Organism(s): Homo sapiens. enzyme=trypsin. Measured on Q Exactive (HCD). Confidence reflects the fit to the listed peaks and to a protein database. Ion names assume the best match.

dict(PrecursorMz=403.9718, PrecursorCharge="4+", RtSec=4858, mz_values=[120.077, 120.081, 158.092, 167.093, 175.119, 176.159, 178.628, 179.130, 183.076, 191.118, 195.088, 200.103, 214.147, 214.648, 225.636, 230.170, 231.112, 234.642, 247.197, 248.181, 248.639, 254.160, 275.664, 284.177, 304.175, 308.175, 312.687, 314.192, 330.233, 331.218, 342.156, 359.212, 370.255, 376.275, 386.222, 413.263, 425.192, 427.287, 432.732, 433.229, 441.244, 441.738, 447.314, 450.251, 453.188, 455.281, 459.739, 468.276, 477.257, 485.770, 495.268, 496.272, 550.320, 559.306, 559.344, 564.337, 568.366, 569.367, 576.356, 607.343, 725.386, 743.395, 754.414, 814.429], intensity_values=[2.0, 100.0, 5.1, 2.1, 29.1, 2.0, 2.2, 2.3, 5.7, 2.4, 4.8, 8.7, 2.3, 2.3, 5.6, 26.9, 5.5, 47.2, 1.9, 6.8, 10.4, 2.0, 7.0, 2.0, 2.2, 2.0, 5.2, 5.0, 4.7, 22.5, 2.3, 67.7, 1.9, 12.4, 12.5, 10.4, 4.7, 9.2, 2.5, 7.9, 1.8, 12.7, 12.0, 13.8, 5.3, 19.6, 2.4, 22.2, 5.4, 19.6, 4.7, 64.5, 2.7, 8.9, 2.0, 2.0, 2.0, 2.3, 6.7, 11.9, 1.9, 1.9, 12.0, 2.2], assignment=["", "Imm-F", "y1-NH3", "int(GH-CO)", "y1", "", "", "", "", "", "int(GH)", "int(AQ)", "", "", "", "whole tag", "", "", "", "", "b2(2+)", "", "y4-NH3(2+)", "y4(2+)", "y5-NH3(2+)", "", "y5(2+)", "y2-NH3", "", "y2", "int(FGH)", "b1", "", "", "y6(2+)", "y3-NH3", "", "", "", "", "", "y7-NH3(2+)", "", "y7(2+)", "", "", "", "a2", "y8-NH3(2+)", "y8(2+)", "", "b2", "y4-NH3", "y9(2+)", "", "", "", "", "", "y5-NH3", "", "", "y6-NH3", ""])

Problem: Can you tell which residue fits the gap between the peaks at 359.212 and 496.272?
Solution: The peaks are 137.060 apart, matching histidine (H) with residue mass 137.059.

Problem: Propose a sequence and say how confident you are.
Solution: [+229.1629]-EHFAQFGHVRR
Certainty: 99%